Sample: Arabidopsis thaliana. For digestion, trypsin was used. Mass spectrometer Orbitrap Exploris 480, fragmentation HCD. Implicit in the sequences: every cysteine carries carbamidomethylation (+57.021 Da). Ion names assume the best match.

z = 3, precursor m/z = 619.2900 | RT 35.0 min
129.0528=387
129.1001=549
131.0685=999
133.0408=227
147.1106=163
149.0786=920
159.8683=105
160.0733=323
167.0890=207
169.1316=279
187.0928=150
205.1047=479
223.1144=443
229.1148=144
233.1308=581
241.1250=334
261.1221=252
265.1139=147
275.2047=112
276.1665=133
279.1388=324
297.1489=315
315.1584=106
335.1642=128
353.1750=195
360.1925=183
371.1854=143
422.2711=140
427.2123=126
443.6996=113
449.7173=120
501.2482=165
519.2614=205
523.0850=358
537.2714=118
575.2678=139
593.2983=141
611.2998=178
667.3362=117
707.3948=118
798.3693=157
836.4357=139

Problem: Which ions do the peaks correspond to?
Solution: {"a2": 233.1308, "y1-H2O": 129.1001, "b2": 261.1221, "immonium C(cam)": 133.0408, "b3": 360.1925, "y1": 147.1106, "y13²⁺": 798.3693, "y3": 422.2711, "y7": 836.4357, "y6": 707.3948, "y2": 275.2047}

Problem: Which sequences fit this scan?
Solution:
#1 M[+15.9949]LVEEQNCEEGVFKK, 0.99